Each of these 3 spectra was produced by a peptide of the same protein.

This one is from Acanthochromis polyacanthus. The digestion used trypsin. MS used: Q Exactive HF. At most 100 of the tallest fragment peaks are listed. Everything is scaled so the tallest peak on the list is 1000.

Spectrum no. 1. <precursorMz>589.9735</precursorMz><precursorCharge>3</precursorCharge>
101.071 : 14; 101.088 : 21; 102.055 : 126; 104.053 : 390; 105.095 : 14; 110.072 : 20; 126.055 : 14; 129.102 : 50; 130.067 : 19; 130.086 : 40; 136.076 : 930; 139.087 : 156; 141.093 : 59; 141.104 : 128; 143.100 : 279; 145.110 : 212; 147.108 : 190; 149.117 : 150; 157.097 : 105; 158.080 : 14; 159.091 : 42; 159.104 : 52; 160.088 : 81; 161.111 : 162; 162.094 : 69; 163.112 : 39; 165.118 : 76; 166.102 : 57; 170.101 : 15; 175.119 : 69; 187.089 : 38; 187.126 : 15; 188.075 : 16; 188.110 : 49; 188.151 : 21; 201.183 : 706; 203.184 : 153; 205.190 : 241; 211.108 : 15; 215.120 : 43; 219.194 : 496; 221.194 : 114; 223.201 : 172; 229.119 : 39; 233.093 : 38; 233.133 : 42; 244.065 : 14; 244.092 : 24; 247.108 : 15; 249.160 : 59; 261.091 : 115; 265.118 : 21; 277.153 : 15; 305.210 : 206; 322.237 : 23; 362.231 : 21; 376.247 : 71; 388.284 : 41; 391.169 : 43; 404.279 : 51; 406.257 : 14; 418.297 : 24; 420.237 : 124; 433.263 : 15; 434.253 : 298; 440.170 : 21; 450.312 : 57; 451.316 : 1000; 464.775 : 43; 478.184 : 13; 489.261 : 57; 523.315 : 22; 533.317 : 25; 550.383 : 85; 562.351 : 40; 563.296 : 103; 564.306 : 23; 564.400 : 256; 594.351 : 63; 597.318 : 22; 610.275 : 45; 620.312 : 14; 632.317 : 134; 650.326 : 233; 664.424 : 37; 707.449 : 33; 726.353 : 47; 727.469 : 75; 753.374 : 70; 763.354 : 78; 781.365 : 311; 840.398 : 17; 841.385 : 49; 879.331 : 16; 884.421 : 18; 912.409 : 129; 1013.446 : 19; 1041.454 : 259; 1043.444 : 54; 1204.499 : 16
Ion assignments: {"451.32": "y1 +K(itraq8)", "564.40": "y2 +L", "727.47": "y3 +Y", "434.25": "b1 +(itraq8)-E", "563.30": "b2 +E", "650.33": "b3 +S", "781.37": "b4 +M", "912.41": "b5 +M", "1041.45": "b6 +E", "420.24": "y4-NH3++", "632.32": "b3-H2O", "763.35": "b4-H2O", "406.26": "a1", "753.37": "a4", "233.09": "int ME-CO", "249.16": "int YL-CO", "261.09": "int ME", "277.15": "int YL", "102.06": "immonium E", "104.05": "immonium M", "136.08": "immonium Y", "305.21": "cleaved tag"}
Plausible peptides: {"(itraq8)-EESMMEYLK(itraq8)": "very high"}

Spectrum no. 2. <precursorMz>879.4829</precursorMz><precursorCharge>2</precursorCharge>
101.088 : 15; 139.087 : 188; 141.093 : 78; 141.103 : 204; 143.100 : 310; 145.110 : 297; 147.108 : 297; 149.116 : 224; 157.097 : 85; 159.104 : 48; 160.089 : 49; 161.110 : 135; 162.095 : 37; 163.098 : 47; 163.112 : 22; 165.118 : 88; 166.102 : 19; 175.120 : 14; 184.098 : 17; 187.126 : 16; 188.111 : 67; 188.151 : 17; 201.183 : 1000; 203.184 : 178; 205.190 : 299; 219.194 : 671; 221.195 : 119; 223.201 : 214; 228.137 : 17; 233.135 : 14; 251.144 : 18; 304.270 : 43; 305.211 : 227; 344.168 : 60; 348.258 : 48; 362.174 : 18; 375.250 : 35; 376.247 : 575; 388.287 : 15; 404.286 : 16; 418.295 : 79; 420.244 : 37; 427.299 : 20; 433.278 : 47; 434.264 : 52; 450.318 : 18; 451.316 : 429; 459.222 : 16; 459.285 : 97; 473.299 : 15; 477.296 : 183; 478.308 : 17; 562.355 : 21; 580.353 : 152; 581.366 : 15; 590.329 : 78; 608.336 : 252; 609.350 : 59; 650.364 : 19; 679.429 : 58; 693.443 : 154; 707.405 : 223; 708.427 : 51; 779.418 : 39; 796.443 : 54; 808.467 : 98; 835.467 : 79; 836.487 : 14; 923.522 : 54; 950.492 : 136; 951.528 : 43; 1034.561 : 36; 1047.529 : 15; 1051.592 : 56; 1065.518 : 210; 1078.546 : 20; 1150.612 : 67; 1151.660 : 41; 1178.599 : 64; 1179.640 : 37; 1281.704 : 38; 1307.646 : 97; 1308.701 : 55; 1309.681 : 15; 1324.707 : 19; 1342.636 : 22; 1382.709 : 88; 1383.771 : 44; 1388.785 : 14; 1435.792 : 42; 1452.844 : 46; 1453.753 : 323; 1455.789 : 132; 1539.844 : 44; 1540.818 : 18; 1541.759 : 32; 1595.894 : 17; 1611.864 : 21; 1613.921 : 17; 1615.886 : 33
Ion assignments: {"451.32": "y1 +K(itraq8)", "580.35": "y2 +E", "693.44": "y3 +L", "808.47": "y4 +D", "1150.61": "y7 +VQD", "1382.71": "y9 +TM", "376.25": "b1 +(itraq8)-A", "477.30": "b2 +T", "608.34": "b3 +M", "707.41": "b4 +V", "835.47": "b5 +Q", "950.49": "b6 +D", "1065.52": "b7 +D", "1178.60": "b8 +L", "1307.65": "b9 +E", "562.36": "y2-H2O", "459.29": "b2-H2O", "590.33": "b3-H2O", "348.26": "a1", "305.21": "cleaved tag"}
Plausible peptides: {"(itraq8)-ATMVQDDLEK(itraq8)": "very high"}

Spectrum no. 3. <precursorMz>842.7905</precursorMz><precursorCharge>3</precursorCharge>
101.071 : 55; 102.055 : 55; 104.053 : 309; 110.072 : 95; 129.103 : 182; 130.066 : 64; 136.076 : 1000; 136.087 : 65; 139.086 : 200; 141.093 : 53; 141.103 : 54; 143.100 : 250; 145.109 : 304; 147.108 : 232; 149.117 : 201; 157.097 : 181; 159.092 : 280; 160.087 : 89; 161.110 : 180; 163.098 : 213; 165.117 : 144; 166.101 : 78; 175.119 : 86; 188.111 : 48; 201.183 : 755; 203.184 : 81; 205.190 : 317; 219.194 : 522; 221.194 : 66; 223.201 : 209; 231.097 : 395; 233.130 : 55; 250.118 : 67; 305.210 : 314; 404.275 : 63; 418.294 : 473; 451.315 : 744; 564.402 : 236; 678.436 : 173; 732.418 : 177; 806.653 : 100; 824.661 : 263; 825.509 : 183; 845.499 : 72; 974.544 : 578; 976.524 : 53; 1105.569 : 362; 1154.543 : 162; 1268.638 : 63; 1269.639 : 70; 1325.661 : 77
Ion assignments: {"451.32": "y1 +K(itraq8)", "564.40": "y2 +I", "678.44": "y3 +N", "825.51": "y4 +F", "418.29": "b1 +(itraq8)-I", "732.42": "b4 +AQD", "845.50": "b5 +L", "974.54": "b6 +E", "1105.57": "b7 +M", "1268.64": "b8 +Y", "1325.66": "b9 +G", "129.10": "int GV-CO", "157.10": "int GV", "101.07": "immonium Q", "102.06": "immonium E", "104.05": "immonium M", "136.08": "immonium Y", "305.21": "cleaved tag", "1269.64": "b8 isotope"}
Plausible peptides: {"(itraq8)-IAQDLEMYGVNYFNIK(itraq8)": "very high"}

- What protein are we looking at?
  Moesin a (A0A3Q1E9R6).

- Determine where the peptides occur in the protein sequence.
  EESMMEYLK (185-193), IAQDLEMYGVNYFNIK (194-209), ATMVQDDLEK (449-458).

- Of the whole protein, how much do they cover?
  35 of the 579 residues, or 6%.